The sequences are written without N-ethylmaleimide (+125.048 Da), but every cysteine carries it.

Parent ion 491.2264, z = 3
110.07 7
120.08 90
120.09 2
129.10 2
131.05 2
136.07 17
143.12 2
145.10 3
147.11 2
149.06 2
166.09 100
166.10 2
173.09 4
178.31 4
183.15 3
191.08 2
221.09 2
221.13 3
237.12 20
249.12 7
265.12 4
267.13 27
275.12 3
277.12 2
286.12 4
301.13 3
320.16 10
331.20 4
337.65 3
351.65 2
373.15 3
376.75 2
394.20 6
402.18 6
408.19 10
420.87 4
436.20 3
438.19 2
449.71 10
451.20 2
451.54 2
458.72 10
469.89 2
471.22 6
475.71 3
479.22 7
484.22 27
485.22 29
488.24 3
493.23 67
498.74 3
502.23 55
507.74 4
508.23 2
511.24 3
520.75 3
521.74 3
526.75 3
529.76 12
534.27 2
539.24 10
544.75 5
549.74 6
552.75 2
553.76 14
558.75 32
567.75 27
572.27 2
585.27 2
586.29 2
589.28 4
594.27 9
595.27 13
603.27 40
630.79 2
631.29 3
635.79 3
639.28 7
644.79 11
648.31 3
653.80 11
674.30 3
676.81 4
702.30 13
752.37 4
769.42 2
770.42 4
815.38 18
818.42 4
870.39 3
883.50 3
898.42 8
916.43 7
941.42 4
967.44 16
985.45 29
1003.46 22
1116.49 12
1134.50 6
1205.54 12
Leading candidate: TYHHYLTSMATF
Match confidence: almost certain
Mods: none | Formula: C68H94N16O19S | Theoretical neutral mass: 1470.6602 Da | Share of listed intensity explained: 78% | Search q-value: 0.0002 | Observed mass: 1470.657 Da
Annotation:
* 110.07 = H immonium
* 120.08 = F immonium
* 136.07 = Y immonium
* 145.10 = AT-CO internal
* 166.09 = y1
* 173.09 = AT internal
* 237.12 = a2
* 249.12 = y2-H2O
* 265.12 = b2
* 267.13 = y2
* 275.12 = HH internal
* 301.13 = YH internal
* 320.16 = y3-H2O
* 351.65 = b5++
* 402.18 = b3
* 408.19 = b6++
* 438.19 = YHH internal
* 449.71 = b7-H2O++
* 451.20 = y4-H2O
* 458.72 = b7++
* 485.22 = prec-H2O+++
* 493.23 = b8-H2O++
* 502.23 = b8++
* 511.24 = a4
* 526.75 = y9-H2O++
* 539.24 = b4
* 558.75 = b9-H2O++
* 567.75 = b9++
* 594.27 = b10-H2O++
* 595.27 = y10-H2O++
* 603.27 = b10++
* 639.28 = y6-H2O
* 644.79 = b11-H2O++
* 653.80 = b11++
* 674.30 = a5
* 676.81 = y11-H2O++
* 702.30 = b5
* 752.37 = y7-H2O
* 815.38 = b6
* 898.42 = b7-H2O
* 916.43 = b7
* 985.45 = b8-H2O
* 1003.46 = b8
* 1116.49 = b9-H2O
* 1134.50 = b9
* 1205.54 = b10

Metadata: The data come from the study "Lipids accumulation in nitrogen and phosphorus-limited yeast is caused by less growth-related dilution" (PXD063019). Species in the dataset: Yarrowia lipolytica and Rhodotorula toruloides. Cleaved with trypsin. Peptide fragmentation: HCD.